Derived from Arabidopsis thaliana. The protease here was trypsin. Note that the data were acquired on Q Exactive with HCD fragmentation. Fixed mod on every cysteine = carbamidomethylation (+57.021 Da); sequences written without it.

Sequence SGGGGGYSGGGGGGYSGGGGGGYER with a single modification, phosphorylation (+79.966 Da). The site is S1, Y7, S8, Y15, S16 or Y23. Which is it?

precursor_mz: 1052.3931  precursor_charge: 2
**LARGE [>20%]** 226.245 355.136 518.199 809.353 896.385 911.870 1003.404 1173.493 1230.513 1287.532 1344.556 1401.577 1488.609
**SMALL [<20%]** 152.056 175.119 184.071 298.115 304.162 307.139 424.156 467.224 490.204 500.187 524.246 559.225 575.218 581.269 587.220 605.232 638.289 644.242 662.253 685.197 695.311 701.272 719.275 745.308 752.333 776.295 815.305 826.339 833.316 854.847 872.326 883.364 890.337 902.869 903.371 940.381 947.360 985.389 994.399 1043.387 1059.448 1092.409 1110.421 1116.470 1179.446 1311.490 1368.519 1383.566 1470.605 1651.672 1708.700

The answer is S1, corresponding to S[Phospho]GGGGGYSGGGGGGYSGGGGGGYER. y22++ at 911.870, y23++ at 940.381 and y19 at 1651.672 can be matched with the modification on S1, but not with it on Y7. Supporting ion data: y22++ at 911.870, y18 at 1488.609 and y19 at 1651.672. Fit: S1, not S8. The evidence from y16 at 1344.556, y17 at 1401.577 and y18 at 1488.609 fits S1 and not Y15.

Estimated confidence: near certain
Peaks accounted for: 175.119 = y1 | 304.162 = y2 | 467.224 = y3 | 524.246 = y4 | 581.269 = y5 | 638.289 = y6 | 695.311 = y7 | 752.333 = y8 | 809.353 = y9 | 896.385 = y10 | 1059.448 = y11 | 1116.470 = y12 | 1173.493 = y13 | 1230.513 = y14 | 1287.532 = y15 | 1344.556 = y16 | 1401.577 = y17 | 1488.609 = y18 | 1651.672 = y19 | 826.339 = y19++ | 1708.700 = y20 | 854.847 = y20++ | 883.364 = y21++ | 911.870 = y22++ | 940.381 = y23++ | 1383.566 = y17-H2O | 1470.605 = y18-H2O | 902.869 = y22-H2O++ | 184.071 = b3-H3PO4 | 298.115 = b5-H3PO4 | 355.136 = b6-H3PO4 | 518.199 = b7-H3PO4 | 605.232 = b8-H3PO4 | 685.197 = b8-H2O | 662.253 = b9-H3PO4 | 719.275 = b10-H3PO4 | 776.295 = b11-H3PO4 | 833.316 = b12-H3PO4 | 890.337 = b13-H3PO4 | 947.360 = b14-H3PO4 | 1110.421 = b15-H3PO4 | 1311.490 = b18-H3PO4 | 1368.519 = b19-H3PO4 | 1003.404 = precursor-H3PO4++ | 1043.387 = precursor-H2O++ | 903.371 = y22-H2O++ 13C